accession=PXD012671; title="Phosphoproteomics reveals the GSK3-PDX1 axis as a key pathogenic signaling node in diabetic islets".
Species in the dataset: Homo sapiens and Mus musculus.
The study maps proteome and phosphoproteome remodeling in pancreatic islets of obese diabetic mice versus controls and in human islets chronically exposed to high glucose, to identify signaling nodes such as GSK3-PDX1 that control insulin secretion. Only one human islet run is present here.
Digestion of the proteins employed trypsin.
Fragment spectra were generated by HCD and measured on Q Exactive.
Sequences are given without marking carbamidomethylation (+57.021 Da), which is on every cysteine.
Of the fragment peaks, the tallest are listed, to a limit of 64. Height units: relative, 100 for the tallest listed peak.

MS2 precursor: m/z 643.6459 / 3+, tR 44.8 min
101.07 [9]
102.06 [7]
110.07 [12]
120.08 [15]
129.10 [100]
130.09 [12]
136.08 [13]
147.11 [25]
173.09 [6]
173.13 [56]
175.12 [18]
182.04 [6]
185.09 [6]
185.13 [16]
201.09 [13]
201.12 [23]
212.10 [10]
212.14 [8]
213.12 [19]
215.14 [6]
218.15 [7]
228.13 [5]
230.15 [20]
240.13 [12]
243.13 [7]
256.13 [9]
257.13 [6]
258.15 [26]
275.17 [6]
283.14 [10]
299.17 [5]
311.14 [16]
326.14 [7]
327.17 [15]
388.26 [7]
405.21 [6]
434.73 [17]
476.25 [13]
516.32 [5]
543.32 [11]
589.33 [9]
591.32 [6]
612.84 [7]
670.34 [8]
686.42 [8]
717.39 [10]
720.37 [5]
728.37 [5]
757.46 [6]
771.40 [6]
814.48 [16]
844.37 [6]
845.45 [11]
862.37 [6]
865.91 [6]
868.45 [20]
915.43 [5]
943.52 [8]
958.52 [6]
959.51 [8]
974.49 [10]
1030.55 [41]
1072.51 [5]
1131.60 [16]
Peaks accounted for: 102.06 is Imm-E, 110.07 is Imm-H, 175.12 is y1, 591.32 is y5, 670.34 is y13(2+), 728.37 is y6, 1072.51 is y10
What it could be:
1) KW[+31.9898]ENPGLGAESHTDSLR (uncertain)
Precursor neutral mass: 1927.916 Da